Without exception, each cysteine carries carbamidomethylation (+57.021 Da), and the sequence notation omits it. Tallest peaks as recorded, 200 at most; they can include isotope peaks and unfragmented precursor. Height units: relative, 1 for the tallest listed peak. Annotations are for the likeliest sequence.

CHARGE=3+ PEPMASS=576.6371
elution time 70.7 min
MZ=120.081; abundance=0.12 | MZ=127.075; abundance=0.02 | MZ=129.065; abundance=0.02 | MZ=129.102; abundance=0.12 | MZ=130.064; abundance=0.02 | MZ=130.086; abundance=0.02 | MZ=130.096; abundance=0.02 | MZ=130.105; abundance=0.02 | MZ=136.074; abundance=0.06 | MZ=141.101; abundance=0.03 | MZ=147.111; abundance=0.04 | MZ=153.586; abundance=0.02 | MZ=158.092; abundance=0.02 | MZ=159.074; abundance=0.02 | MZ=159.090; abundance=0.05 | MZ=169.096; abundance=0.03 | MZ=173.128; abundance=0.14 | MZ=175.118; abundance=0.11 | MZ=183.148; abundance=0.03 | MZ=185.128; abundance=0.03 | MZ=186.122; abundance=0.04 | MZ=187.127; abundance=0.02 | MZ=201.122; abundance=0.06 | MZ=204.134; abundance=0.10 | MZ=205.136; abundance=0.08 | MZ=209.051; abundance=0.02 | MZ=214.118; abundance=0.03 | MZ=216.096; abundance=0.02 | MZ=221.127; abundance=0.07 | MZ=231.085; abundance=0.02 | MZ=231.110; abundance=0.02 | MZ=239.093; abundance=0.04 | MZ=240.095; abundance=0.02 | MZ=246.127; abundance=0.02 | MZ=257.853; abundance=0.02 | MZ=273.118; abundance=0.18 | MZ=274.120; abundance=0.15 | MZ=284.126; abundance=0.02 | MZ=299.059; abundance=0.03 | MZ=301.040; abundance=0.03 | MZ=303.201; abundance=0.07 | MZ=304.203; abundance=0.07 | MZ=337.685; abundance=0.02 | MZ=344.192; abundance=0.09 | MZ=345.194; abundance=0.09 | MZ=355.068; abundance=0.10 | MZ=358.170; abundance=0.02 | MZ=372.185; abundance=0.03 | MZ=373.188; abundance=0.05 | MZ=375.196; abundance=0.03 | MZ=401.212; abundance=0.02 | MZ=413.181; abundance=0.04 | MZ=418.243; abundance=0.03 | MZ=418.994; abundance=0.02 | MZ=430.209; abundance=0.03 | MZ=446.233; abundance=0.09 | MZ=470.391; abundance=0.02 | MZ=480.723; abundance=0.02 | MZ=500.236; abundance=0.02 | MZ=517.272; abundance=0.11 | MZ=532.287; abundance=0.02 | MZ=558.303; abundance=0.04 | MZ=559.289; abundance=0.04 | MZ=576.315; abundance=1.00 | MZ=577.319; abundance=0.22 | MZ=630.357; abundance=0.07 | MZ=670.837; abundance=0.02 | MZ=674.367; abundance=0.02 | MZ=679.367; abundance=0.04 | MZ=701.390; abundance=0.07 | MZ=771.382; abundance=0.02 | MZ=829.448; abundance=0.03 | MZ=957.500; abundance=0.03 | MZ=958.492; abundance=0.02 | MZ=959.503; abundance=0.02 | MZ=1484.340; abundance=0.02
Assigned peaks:
a2 173.128
y5 517.272
y1 175.118
y4 446.233
y7 701.390
y6 630.357
b2 201.122
y9 957.500
y8 829.448
AAA internal 214.118
y3 375.196
SGA internal 216.096
y5-NH3 500.236
y3-NH3 358.170
y1-NH3 158.092
What it could be:
#1 LSGANNTIQQALAAAER | 99%
Formula: C71H122N24O26
Monoisotopic mass: 1726.8962 Da
Precursor error: -3.9 ppm
Cleavages seen: 9 of 16
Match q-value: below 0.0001

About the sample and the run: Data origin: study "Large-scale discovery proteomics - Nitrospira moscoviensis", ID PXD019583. The biological source of the sample is Nitrospira moscoviensis. Recorded for this sample: run type: fraction series; strain: M-1; genome: NZ_CP011801.1; material: cells; medium: NOB mineral salts medium with nitrite; setting: membrane bioreactor, steady state; extract: soluble protein fraction, high pH reversed-phase fractionated; fraction: high pH fraction 8. enzyme=trypsin. Data acquired on Q Exactive.